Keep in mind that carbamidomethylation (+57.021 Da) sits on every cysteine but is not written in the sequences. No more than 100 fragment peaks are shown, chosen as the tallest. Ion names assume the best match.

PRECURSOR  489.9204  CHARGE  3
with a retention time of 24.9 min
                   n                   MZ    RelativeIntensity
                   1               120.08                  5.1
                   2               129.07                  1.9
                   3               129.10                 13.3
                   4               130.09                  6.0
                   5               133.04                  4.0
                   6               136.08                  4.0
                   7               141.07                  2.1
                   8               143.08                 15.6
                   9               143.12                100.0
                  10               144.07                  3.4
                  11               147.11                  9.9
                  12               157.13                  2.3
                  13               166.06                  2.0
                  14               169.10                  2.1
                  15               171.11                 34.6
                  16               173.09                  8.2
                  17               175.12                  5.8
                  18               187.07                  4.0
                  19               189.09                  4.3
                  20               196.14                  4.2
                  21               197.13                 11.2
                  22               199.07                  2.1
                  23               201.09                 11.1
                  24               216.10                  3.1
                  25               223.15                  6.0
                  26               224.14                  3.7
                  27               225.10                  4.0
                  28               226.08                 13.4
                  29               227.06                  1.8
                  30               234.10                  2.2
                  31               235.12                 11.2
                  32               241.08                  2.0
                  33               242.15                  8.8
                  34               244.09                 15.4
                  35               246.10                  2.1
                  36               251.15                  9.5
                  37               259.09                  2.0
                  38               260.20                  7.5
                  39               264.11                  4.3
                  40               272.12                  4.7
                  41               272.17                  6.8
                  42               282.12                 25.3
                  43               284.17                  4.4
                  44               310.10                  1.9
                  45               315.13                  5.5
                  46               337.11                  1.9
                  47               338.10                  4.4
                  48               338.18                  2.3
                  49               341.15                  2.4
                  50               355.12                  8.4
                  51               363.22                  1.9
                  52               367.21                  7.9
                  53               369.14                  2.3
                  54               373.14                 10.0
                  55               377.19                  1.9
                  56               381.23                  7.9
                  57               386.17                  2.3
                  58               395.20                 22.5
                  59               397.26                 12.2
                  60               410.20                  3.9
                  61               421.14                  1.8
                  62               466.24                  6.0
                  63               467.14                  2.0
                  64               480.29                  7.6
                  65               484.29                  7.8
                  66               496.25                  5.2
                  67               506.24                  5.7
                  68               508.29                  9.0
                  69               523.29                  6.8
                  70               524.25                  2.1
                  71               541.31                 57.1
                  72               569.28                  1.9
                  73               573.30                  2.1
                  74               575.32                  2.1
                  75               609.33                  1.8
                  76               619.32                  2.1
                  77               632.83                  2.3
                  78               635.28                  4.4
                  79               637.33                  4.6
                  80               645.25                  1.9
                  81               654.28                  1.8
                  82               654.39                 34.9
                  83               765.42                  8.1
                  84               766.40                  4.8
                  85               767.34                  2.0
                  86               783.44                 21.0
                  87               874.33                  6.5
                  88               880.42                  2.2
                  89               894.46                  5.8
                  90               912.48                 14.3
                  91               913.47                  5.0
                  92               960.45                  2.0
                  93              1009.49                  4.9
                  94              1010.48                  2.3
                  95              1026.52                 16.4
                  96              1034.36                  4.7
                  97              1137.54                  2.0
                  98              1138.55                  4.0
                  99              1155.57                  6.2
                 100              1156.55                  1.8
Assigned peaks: y1 +K (147.11), y2 +I (260.20), y3 +H (397.26), y4 +S (484.29), y5 +G (541.31), y6 +I (654.39), y7 +E (783.44), y8 +E (912.48), y9 +N (1026.52), y10 +E (1155.57), y13³⁺ +VAA (466.24), b2 +AV (171.11), b3 +A (242.15), y1-H2O (129.10), y1-NH3 (130.09), y5-H2O (523.29), y7-H2O (765.42), y8-H2O (894.46), y9-NH3 (1009.49), y10-NH3 (1138.55), y10-H2O²⁺ (569.28), b3-H2O (224.14), a2 (143.12), internal-AA (143.08), internal-AE-CO (173.09), internal-AE (201.09), internal-EN-CO (216.10), internal-HI-CO (223.15), internal-SH (225.10), internal-EN-H2O (226.08), internal-EE-H2O (241.08), internal-EN (244.09), internal-HI (251.15), internal-EE (259.09), internal-GSH-H2O (264.11), internal-AAE (272.12), internal-GSH (282.12), internal-AEN (315.13), internal-SHI (338.18), internal-ENE-H2O (355.12), internal-ENE (373.14), internal-AAEN (386.17), internal-IGSH (395.20)
Candidates, best first:
- AVAAENEEIGSHIK (0.99)
PTMs: none
Elemental formula: C62H102N18O23
Theoretical neutral mass: 1466.7365 Da
Precursor mass error: +1.9 ppm
Bond coverage: 13 of 13
Source protein: Talin-1 (TLN1, Q9Y490)
Location: 1904-1917

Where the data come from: Taxon: Homo sapiens. Sample conditions: strain: HCA2-hTert; material: primary fibroblasts; genotype: wild type; treatment: heavy SILAC labeling (13C6 Arg, 13C6 Lys); time: 0 days of labeling; medium: SILAC MEM with 15% dialyzed FBS; setting: confluent quiescent culture. The technique used to fragment the peptides was HCD.